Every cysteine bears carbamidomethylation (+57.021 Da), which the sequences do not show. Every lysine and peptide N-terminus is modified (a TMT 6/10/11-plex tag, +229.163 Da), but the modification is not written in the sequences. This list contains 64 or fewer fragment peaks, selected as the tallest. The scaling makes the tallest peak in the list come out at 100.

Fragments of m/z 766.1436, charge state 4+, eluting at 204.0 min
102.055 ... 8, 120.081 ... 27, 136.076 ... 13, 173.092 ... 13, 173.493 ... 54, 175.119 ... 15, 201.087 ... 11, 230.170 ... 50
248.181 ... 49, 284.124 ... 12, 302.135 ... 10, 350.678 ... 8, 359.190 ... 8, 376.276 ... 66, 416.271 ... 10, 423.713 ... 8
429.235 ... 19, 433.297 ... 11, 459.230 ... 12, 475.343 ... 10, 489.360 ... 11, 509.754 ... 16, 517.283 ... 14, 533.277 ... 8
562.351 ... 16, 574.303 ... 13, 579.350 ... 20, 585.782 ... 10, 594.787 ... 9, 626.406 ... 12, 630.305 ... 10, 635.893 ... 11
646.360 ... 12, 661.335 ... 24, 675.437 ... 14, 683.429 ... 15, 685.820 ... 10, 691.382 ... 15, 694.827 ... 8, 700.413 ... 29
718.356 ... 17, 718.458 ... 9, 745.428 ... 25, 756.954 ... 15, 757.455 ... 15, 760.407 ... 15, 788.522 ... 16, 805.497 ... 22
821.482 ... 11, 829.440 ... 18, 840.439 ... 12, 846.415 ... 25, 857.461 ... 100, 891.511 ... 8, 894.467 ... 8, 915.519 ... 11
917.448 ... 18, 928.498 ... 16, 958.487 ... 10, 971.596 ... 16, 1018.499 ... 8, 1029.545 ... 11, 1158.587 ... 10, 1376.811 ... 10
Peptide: ATN(+0.98)GSGQATSTAELLVTAETAPPNFVQR, probability 0.85 / something unlisted, probability 0.15
Elemental formula: C128[13C]4H214N35[15N]O47
Theoretical neutral mass: 3060.5567 Da
Matched intensity: 38%
Bond coverage: 13 of 27
Observed mass: 3060.545 Da
Residues whose order the peaks leave open: A1-N3, S10-A18, P23-Q27
Peak identities: 857.461: y7, 230.170: intact tag, 120.081: Imm-F, 846.415: b7, 661.335: b5, 429.235: y7++, 917.448: b8, 718.356: b6, 928.498: y8, 175.119: y1, 760.407: y6, 517.283: b3, 574.303: b4, 840.439: y7-NH3, 284.124: TAE-H2O internal, 1029.545: y9, 1158.587: y10, 302.135: TAE internal, 102.055: Imm-E, 1018.499: b9

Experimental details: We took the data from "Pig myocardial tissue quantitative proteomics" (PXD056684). Species of origin: Sus scrofa domesticus. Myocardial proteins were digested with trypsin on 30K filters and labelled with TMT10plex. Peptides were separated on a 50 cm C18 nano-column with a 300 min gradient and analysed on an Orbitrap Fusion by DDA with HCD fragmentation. The sample: strain: Large White; material: myocardial tissue. Proteolysis: trypsin. For these measurements the instrument was Orbitrap Fusion and fragmentation was done by HCD.